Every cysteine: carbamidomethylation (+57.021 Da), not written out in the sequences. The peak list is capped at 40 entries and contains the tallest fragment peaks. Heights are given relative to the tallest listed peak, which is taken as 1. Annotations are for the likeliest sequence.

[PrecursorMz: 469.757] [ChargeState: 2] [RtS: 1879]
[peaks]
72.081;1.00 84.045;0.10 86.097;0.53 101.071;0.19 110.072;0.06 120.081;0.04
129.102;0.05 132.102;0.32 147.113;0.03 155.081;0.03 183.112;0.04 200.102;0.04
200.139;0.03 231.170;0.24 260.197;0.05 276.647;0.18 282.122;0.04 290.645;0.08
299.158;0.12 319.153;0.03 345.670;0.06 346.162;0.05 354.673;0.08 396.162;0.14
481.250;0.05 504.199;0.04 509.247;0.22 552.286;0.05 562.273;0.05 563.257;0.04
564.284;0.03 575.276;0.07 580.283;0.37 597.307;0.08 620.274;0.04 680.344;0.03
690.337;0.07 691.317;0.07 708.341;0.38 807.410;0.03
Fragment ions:
y1 +L 132.10
y2 +V 231.17
b3 +SGH 282.12
b4 +N 396.16
b5 +L 509.25
b6 +A 580.28
b6^2 290.65
b7 +Q 708.34
b7^2 354.67
b8 +V 807.41
b6-H2O 562.27
b6-NH3 563.26
b7-H2O 690.34
b7-NH3 691.32
b7-H2O^2 345.67
b7-NH3^2 346.16
a5 481.25
a6 552.29
a7 680.34
internal AQ 200.10
imm(V) 72.08
imm(Q-NH3) 84.05
imm(L/I) 86.10
imm(Q) 101.07
imm(H) 110.07
Peptide call: SGHNLAQVL (prob. 0.99)
PTMs: none; Matched intensity: 83%; Backbone bonds with an ion: 6 of 8; Organism: Sordaria macrospora; Measured neutral mass: 937.499 Da; Termini: one end was not made by the enzyme

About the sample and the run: Origin (species): Sordaria macrospora. Sample details: strain: R19027 (wild type); genotype: wild type; genome: PRJNA391581; material: mycelium; time: 7 days; medium: BMM liquid medium; method: trypsin digestion, pH 8. Proteins were proteolysed with trypsin.